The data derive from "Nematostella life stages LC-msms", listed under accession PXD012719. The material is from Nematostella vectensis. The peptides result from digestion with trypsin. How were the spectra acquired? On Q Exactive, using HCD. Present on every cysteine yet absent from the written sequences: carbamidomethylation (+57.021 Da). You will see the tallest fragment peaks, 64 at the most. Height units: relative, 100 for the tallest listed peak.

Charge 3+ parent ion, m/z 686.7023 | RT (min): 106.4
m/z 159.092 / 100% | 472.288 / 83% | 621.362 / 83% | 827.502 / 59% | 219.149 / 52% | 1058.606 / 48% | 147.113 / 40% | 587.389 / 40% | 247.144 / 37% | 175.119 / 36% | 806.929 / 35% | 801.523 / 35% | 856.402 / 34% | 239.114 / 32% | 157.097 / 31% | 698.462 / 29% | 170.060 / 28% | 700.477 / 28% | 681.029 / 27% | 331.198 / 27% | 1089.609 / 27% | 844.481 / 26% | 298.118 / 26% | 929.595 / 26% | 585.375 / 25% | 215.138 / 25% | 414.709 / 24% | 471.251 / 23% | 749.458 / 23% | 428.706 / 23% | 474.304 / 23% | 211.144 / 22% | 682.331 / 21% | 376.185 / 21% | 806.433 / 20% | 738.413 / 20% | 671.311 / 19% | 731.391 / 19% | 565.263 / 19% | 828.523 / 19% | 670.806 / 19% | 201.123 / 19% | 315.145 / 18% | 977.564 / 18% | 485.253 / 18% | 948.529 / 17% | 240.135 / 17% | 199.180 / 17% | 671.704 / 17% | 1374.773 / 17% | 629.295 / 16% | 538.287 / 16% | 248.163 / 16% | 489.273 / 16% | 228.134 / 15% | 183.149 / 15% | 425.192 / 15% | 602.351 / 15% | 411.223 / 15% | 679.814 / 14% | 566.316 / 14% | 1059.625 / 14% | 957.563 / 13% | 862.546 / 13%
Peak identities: 175.119 -> y1 | 474.304 -> y4 | 587.389 -> y5 | 700.477 -> y6 | 801.523 -> y7 | 929.595 -> y8 | 1089.609 -> y9 | 856.402 -> b7 | 428.706 -> b7++ | 485.253 -> b8++ | 565.263 -> b9++ | 629.295 -> b10++ | 679.814 -> b11++ | 670.806 -> b11-H2O++ | 671.311 -> b11-NH3++ | 681.029 -> p-NH3+++
Proposed peptide: YGNIRDHLCQTLLSLVR
Chance of being right: 0.99
Not ruled out: none close
Formula: C89H148N28O26S; Theoretical neutral mass: 2057.0840 Da; Mass error: +0.5 ppm; Matched intensity: 23%; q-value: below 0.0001; Neutral mass: 2057.085 Da; Residues whose order the peaks leave open: Y1-H7, S14-V16